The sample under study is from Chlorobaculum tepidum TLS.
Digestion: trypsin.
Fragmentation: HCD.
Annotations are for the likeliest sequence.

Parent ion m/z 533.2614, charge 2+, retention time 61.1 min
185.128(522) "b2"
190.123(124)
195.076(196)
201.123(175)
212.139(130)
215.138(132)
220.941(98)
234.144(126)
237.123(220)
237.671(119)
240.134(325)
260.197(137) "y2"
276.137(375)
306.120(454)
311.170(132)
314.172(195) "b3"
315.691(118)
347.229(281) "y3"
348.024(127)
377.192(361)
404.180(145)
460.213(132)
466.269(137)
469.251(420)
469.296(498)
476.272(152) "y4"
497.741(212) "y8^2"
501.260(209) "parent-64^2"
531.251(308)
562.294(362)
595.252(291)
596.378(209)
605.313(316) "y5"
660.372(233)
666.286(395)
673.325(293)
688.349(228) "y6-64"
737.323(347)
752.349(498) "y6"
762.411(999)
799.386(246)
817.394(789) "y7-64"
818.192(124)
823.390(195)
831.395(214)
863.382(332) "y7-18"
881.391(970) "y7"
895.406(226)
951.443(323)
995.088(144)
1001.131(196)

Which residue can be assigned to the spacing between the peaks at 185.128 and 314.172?
With a residue mass of 129.043, glutamate (E) matches the gap of 129.044.

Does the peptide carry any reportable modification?
Yes. What should be reported: oxidation on M4.

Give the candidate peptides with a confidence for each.
ALEM[Oxidation]EESLK 99%

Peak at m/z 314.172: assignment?
The peak at m/z 314.172 is the ion b3, which here means the first 3 residues (ALE), charge 1+.